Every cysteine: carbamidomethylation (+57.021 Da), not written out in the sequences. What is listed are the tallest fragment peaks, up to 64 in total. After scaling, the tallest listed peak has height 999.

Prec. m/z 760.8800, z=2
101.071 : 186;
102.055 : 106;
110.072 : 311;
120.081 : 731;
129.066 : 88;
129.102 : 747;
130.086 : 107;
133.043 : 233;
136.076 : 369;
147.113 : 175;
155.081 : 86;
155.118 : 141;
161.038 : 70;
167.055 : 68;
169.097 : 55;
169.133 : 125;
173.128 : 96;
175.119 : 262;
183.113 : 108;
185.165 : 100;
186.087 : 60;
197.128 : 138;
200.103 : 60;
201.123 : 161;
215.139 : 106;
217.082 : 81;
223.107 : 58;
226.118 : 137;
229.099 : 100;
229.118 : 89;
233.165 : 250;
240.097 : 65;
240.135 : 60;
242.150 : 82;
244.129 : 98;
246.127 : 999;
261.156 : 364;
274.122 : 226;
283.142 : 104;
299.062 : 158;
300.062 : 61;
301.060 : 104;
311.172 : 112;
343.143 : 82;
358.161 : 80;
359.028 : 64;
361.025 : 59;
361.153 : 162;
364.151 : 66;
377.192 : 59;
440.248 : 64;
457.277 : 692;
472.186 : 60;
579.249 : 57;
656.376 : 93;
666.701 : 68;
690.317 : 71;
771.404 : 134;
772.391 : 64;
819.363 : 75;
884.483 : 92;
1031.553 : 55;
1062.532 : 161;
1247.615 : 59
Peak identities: 147.113 is y1+, 261.156 is y2+, 457.277 is y4+, 656.376 is y6+, 771.404 is y7+, 884.483 is y8+, 1031.553 is y9+, 274.122 is b2+, 361.153 is b3+, 129.102 is y1-H2O+, 130.086 is y1-NH3+, 244.129 is y2-NH3+, 440.248 is y4-NH3+, 343.143 is b3-H2O+, 472.186 is b4-H2O+, 133.043 is a1+, 246.127 is a2+, 169.133 is int(PV-CO), 173.128 is int(LS-CO), 183.113 is int(LS-H2O), 197.128 is int(PV), 200.103 is int(AQ), 201.123 is int(LS), 217.082 is int(SE), 226.118 is int(QP), 229.118 is int(LD), 311.172 is int(PVN), 364.151 is int(SEF), 101.071 is Imm-Q, 102.055 is Imm-E, 120.081 is Imm-F
Suggested sequence: CLSEFLDAQPVNK, probable
Modified residues: only the fixed ones | Calculated monoisotopic mass: 1519.7341 Da | Mass error: +7.5 ppm | Matched intensity: 65% | From protein: Hexokinase-3 (HK3, P52790) | Location: 146-158 | Species: Homo sapiens | Residues the ladder does not order: C1-L2, A8-Q9, P10-V11

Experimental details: The sample material stems from Homo sapiens. Sample details: material: peripheral blood mononuclear cells; treatment: untreated control; extract: cytoplasmic proteins; method: LC-MS/MS, Q Exactive. Fragmentation | HCD.